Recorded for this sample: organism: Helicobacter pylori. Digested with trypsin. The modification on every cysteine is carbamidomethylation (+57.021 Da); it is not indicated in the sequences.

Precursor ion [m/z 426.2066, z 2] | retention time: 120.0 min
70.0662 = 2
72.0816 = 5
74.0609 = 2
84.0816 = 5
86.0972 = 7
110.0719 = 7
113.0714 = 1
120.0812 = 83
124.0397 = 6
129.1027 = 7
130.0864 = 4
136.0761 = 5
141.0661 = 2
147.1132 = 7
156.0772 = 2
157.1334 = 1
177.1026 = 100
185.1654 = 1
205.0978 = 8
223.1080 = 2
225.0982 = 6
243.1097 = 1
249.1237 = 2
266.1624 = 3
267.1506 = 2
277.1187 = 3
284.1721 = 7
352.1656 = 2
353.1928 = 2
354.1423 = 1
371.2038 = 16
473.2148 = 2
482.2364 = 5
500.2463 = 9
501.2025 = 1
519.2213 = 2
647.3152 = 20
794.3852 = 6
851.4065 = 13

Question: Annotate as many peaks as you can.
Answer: 147.1132 y1 +K, 284.1721 y2 +H, 371.2038 y3 +S, 500.2463 y4 +E, 647.3152 y5 +F, 794.3852 y6 +F, 205.0978 b2 +GF, 352.1656 b3 +F, 129.1027 y1-H2O, 130.0864 y1-NH3, 266.1624 y2-H2O, 353.1928 y3-H2O, 482.2364 y4-H2O, 177.1026 a2, 851.4065 parent, 225.0982 int(SH), 249.1237 int(FE-CO), 277.1187 int(FE), 354.1423 int(ESH), 84.0816 Imm-K-NH3, 110.0719 Imm-H, 120.0812 Imm-F

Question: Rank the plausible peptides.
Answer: GFFESHK
Confidence in the match: 0.99
Other contenders: nothing close

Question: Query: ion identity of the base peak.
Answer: It is a2 at m/z 177.1026: the first 2 residues (GF), charge 1+, minus CO.

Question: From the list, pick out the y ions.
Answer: y1, y2, y3, y4, y5 and y6.

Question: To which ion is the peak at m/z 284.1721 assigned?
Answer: Assignment for m/z 284.1721: y2, i.e. the last 2 residues (HK), charge 1+.

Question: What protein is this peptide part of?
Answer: Flagellar motor switch protein (HPATCC43504_01324, A0AAD1DCD8, Helicobacter pylori), residues 76 to 82 (shared; other genes: 22).